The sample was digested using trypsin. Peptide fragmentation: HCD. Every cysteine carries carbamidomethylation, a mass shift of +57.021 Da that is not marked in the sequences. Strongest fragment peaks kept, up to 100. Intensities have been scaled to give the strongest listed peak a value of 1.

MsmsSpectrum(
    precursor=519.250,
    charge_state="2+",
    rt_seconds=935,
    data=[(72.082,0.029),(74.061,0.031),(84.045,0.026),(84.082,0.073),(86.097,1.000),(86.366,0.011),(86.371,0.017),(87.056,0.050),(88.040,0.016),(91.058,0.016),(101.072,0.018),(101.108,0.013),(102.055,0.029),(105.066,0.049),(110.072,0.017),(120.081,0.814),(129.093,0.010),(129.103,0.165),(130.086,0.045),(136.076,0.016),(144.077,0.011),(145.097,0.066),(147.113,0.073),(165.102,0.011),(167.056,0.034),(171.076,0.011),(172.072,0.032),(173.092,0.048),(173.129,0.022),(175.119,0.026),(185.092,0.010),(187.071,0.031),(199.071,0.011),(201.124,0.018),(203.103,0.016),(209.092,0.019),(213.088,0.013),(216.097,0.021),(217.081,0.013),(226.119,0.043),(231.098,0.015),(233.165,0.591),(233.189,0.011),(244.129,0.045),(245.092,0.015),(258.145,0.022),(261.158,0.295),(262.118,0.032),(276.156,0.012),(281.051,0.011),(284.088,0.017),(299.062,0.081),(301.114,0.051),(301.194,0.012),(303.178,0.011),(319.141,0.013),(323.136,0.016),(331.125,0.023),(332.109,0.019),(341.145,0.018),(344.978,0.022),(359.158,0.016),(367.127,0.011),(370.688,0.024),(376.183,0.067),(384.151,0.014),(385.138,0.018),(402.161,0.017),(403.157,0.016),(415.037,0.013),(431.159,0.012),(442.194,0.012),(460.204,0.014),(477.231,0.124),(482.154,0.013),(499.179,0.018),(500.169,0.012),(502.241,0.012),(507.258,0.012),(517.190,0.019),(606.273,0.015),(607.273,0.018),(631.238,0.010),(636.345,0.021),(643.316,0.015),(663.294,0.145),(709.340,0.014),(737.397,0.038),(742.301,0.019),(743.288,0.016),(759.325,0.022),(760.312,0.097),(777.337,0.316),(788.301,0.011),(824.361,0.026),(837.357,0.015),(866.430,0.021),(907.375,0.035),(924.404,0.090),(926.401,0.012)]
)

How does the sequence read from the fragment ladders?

With m/z 519.250 and charge 2+, the precursor has a neutral mass of 1036.485 Da.

The y series is read from the C-terminus and starts from water plus a proton (19.018):
y1 147.113: +128.095 = K
y3 376.183: +229.070 = a gap that fits D + N (order open)
y4 477.231: +101.048 = T
y5 606.273: +129.042 = E
y6 663.294: +57.021 = G
y8 924.404: +261.110 = a gap that fits F + N (order open)
From the last y ion up to MH+: 113.09 = L/I

The b series goes from the N-terminus, and its starting value is a proton (1.007):
b2 261.158: +260.151 = a gap that fits F + L/I (order open)
b? 777.337: +516.179 = a gap of unknown composition
Final b -> MH+ less water: 242.15 = a gap that fits E + L/I, or K + N (order open)

The complement of y 924.404 lies 147.06 from b 261.158: F
The complement of y 663.294 lies 114.05 from b 261.158: N
The complement of y 376.183 lies 115.02 from b 777.337: D
The complement of y 147.113 lies 114.05 from b 777.337: N

Spectrum assigned to LFNGETDNK (calc. 1036.483 Da). The masses do not tell L from I, so that choice is not read from the ladders.

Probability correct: 0.99
Peaks accounted for:
y1 147.113
y3 376.183
y4 477.231
y5 606.273
y6 663.294
y8 924.404
b2 261.158
b7 777.337
y1-H2O 129.103
y1-NH3 130.086
y2-NH3 244.129
y3-NH3 359.158
y4-NH3 460.204
y8-NH3 907.375
b7-H2O 759.325
b7-NH3 760.312
a2 233.165
internal-NG-CO 144.077
internal-NG 172.072
internal-GE 187.071
internal-TD-H2O 199.071
internal-ET-CO 203.103
internal-ET-H2O 213.088
internal-TD 217.081
internal-ET 231.098
internal-FN 262.118
internal-NGE 301.114
internal-FNG 319.141
internal-TDN 331.125
internal-NGET 402.161
imm. T 74.061
imm. E-H2O 84.045
imm. K-NH3 84.082
imm. L/I 86.097
imm. N 87.056
imm. D 88.040
imm. K 101.108
imm. E 102.055
imm. F 120.081